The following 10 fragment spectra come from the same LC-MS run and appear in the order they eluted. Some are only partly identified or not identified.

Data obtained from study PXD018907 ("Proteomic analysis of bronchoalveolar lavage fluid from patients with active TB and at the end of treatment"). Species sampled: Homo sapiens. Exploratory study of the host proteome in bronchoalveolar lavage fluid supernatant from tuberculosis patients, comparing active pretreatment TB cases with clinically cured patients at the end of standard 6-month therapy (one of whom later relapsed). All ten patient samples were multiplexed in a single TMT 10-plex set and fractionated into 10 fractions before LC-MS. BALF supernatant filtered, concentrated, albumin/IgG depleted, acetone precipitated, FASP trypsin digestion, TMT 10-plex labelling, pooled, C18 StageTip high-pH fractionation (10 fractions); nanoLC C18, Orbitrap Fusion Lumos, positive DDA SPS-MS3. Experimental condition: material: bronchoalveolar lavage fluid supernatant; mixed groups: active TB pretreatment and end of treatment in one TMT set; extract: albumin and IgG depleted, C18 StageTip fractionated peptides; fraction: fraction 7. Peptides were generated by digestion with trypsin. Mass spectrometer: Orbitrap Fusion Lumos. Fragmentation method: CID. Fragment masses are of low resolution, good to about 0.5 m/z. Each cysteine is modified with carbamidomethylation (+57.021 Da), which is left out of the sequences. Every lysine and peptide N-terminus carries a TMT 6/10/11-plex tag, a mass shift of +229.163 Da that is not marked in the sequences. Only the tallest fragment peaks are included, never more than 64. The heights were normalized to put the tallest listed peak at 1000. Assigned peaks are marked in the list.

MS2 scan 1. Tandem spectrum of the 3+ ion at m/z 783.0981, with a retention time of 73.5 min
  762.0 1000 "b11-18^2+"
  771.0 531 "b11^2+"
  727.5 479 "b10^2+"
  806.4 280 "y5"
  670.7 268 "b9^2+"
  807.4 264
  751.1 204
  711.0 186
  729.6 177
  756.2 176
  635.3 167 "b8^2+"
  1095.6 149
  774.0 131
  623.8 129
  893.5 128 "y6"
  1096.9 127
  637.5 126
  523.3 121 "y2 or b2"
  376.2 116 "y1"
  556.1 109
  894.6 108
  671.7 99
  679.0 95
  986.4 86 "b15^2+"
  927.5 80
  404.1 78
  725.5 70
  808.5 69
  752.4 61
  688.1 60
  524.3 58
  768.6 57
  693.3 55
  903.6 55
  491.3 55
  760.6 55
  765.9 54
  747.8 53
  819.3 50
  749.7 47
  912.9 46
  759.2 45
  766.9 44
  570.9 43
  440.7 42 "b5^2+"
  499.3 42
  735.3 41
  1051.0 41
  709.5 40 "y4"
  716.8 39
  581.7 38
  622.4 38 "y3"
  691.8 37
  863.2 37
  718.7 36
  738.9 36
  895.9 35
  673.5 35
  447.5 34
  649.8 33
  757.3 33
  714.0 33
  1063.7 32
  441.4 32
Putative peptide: HRLEDMEQ[Deamidated]ALSPSVFK selected as M+1 [0.80] or HRLEDMEQALSPSVFK selected as M+2 [0.05]
Protein: Plasma protease C1 inhibitor (SERPING1, P05155) | Protein's organism: Homo sapiens

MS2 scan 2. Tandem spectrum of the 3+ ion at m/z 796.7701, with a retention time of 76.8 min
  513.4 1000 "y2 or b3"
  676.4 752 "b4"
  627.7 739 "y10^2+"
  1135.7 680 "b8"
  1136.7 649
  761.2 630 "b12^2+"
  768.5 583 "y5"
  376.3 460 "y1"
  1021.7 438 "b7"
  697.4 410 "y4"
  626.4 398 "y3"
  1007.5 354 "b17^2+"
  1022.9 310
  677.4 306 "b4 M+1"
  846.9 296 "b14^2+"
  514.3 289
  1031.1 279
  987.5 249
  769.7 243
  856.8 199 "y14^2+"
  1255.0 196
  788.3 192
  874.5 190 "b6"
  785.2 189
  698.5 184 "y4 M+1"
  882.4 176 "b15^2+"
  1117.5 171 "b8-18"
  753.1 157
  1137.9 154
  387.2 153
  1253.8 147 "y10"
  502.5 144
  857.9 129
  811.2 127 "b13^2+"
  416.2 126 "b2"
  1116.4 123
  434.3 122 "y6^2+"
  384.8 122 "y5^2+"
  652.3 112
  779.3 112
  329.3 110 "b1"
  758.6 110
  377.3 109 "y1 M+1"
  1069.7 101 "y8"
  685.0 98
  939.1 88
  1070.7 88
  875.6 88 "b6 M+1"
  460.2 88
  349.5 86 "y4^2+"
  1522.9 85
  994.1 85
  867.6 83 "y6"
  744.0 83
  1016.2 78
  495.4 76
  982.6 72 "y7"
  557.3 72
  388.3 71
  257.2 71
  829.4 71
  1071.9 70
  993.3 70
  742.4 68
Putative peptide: VSPYPTFNPSSDVAALHK [0.99]
Mods: only the fixed ones | Chemical formula: C104[13C]8H172N24[15N]2O31 | Backbone bonds with an ion: 13 of 17 | Protein: Annexin A1 (ANXA1, P04083) | Protein's organism: Homo sapiens | Peptide ends: one end was not made by the enzyme

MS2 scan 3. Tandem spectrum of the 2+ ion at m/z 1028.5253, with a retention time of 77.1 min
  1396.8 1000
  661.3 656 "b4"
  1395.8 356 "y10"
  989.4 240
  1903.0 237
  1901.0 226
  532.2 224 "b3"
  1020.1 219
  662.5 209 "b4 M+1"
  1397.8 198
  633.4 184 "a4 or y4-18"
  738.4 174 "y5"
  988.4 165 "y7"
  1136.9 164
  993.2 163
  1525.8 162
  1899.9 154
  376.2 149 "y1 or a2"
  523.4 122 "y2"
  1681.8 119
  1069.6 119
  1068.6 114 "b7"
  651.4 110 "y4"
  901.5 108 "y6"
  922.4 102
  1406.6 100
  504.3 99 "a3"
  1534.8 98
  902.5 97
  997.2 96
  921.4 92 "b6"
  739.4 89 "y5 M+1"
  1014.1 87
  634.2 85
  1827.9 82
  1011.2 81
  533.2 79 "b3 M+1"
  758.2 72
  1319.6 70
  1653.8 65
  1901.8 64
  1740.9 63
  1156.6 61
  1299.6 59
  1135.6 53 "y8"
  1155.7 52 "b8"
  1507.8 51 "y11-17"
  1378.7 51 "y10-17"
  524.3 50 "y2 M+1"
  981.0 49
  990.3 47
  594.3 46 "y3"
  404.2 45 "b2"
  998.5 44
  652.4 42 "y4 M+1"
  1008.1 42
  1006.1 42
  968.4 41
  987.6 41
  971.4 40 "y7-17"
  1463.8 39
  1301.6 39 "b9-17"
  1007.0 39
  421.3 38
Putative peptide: SSQEPYFSYSGAFK [0.99]
Mods: only the fixed ones | Chemical formula: C90[13C]8H140N18[15N]2O28 | Backbone bonds with an ion: 10 of 13 | Protein: Lactotransferrin (LTF, P02788) | Protein's organism: Homo sapiens | Peptide ends: one end was not made by the enzyme

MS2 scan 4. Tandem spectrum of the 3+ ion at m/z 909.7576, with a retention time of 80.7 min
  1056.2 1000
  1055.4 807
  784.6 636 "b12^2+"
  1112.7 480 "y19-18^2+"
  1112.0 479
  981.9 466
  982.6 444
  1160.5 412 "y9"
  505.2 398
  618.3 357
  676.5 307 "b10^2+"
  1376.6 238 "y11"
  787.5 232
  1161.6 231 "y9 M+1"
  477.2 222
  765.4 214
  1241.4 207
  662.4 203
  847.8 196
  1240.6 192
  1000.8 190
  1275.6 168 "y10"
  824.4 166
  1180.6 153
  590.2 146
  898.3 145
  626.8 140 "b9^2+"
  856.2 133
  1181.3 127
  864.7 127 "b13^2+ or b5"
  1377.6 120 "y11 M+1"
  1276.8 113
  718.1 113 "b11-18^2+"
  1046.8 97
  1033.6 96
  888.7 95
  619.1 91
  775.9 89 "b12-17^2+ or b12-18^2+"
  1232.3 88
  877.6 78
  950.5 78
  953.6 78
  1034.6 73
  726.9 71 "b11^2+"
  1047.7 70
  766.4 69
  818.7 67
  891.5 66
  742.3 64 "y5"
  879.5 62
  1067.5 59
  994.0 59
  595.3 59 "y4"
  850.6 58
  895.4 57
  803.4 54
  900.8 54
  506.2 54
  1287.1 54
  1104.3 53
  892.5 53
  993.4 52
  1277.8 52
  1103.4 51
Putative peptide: QQQHLFGSN[Ammonia-loss]VTDCSGNFCLFR [0.55]

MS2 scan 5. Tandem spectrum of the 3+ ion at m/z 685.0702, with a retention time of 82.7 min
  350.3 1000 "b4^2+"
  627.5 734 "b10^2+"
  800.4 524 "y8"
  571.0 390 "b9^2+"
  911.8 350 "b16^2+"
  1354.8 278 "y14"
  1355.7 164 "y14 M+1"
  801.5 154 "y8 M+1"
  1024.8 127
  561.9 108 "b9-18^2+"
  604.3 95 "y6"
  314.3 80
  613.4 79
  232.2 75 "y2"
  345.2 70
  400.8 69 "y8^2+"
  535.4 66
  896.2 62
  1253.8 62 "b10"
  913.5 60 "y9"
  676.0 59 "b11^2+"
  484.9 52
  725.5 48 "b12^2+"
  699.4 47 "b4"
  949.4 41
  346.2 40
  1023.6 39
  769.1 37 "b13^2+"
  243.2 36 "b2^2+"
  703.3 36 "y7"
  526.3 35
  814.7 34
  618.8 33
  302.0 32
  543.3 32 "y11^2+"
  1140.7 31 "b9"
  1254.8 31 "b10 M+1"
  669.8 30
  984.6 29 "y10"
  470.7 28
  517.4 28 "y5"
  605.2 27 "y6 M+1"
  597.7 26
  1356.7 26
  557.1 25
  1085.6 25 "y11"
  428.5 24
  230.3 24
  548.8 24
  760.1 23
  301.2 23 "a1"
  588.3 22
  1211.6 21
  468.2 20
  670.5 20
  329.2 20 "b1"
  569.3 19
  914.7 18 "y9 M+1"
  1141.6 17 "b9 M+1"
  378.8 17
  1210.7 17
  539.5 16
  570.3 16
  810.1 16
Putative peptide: VRVN[Deamidated]GVLTALPVSVADGR [0.98]
Mods: deamidation on N4 | Chemical formula: C87[13C]4H158N25[15N]O27 | Backbone bonds with an ion: 11 of 17 | Protein: IgGFc-binding protein (FCGBP, Q9Y6R7) | Protein's organism: Homo sapiens

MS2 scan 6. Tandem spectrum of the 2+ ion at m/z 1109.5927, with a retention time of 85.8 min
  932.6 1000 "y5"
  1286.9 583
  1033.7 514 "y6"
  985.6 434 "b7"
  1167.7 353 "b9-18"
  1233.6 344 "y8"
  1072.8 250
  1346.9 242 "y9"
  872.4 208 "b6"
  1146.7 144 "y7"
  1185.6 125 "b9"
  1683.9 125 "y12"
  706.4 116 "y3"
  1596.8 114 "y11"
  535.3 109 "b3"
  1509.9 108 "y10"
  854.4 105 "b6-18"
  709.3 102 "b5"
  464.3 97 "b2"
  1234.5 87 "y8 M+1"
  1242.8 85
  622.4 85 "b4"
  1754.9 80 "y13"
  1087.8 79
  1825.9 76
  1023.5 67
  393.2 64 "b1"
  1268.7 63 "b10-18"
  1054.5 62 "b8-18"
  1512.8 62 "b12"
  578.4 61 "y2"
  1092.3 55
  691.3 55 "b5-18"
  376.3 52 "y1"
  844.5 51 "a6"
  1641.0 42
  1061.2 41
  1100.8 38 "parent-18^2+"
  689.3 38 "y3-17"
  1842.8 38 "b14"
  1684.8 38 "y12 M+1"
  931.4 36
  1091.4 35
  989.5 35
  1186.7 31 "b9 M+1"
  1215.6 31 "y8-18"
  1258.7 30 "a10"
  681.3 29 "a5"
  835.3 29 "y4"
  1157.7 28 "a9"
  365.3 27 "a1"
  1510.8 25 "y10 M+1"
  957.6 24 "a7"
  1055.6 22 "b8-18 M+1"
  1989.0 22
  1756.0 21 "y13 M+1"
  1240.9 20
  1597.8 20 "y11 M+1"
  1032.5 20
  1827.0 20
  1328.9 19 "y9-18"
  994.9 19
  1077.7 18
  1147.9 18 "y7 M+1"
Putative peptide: YAASSYLSLTPEQW[Oxidation]K [0.90]
Mods: oxidation on W14 | Chemical formula: C97[13C]8H158N20[15N]2O30 | Backbone bonds with an ion: 14 of 14

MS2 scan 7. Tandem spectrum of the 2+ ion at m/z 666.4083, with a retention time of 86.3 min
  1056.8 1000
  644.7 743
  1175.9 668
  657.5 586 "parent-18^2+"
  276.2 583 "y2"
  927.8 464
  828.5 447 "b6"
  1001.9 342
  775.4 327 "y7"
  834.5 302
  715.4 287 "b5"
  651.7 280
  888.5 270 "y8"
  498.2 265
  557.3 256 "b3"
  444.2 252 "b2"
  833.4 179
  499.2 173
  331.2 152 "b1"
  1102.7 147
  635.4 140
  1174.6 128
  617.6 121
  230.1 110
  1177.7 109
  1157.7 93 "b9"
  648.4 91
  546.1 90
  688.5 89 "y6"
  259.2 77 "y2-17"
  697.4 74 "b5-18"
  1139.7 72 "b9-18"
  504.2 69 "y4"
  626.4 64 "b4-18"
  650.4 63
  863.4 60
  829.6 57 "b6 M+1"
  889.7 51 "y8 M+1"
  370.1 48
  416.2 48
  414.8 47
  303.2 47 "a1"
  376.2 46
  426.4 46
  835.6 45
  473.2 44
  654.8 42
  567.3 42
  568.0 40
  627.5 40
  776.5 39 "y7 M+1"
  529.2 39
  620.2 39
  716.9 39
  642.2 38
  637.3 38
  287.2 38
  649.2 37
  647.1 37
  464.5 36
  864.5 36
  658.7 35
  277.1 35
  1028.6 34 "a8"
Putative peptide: TLLSALVETR [0.99]
Mods: only the fixed ones | Chemical formula: C56[13C]4H107N14[15N]O18 | Backbone bonds with an ion: 8 of 9 | Protein: Alpha-1-antichymotrypsin (SERPINA3, P01011) | Protein's organism: Homo sapiens | Peptide ends: one end was not made by the enzyme

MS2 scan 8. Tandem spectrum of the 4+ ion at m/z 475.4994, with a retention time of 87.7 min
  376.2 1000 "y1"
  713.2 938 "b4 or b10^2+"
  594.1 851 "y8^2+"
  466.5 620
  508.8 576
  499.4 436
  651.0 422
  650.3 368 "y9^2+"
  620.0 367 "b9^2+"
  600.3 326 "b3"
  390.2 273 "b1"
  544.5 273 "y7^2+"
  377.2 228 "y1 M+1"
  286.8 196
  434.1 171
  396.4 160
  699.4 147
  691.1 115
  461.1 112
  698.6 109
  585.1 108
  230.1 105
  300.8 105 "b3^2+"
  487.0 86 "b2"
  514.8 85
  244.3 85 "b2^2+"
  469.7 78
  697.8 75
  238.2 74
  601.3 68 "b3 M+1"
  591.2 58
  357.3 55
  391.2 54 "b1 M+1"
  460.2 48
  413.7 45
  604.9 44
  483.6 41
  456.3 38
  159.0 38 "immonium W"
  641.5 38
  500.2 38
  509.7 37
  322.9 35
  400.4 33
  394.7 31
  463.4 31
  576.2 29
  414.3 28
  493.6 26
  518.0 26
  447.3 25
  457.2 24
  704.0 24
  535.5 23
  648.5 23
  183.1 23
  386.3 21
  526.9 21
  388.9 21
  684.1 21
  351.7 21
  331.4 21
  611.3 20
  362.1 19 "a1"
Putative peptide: CPLLVDSEGWVK plus a calcium ion in place of two protons (+37.947 Da), site not determined [0.90]
Protein: Polymeric immunoglobulin receptor (PIGR, P01833) | Protein's organism: Homo sapiens

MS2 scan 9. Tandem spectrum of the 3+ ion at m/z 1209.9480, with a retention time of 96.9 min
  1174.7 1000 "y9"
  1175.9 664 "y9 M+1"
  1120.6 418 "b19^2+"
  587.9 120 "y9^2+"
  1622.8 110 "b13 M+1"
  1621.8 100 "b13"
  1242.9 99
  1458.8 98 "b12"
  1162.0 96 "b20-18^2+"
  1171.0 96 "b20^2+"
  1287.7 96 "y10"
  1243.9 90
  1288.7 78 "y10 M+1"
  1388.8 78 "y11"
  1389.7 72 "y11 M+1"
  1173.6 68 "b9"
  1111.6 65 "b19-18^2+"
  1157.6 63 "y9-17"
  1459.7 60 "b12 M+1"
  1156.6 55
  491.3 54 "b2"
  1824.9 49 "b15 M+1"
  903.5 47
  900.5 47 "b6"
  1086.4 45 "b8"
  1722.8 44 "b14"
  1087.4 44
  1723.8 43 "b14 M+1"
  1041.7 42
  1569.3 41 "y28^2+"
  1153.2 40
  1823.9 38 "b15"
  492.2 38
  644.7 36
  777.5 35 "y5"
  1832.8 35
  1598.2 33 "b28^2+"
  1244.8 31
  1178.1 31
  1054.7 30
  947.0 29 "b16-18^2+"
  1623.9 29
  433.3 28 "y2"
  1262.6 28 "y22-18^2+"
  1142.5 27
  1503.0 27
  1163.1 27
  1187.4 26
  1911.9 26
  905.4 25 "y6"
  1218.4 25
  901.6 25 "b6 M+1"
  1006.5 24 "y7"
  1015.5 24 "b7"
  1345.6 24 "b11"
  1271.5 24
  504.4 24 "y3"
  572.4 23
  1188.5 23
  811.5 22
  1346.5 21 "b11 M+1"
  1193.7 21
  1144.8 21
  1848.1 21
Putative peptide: NFPPSQDASGDLYTTSSQ[Deamidated]LTLPATQCLAGK [0.60] or N[Deamidated]FPPSQDASGDLYTTSSQLTLPATQCLAGK [0.10]

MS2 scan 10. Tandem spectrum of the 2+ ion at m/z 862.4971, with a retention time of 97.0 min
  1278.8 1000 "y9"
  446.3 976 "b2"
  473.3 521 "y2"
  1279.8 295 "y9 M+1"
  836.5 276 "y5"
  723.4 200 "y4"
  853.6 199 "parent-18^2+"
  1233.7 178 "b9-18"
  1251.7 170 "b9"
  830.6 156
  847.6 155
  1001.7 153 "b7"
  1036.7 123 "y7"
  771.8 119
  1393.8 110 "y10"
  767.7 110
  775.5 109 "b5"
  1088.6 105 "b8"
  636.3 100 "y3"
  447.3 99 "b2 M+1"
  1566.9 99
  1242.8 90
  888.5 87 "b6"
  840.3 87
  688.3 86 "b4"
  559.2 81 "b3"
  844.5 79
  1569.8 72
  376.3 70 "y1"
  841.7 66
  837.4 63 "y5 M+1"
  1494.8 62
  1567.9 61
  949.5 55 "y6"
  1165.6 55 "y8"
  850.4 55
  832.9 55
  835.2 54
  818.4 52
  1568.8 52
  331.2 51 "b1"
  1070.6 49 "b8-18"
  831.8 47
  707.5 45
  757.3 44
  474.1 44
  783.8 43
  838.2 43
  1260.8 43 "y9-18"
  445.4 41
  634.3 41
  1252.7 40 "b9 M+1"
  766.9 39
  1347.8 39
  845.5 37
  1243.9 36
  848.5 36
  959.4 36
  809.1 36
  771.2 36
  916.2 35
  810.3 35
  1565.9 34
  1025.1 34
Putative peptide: TN[Deamidated]LESILSYPK [0.95]
Mods: deamidation on N2 | Chemical formula: C73[13C]8H132N14[15N]2O24 | Backbone bonds with an ion: 10 of 10 | Protein: Plasma protease C1 inhibitor (SERPING1, P05155) | Protein's organism: Homo sapiens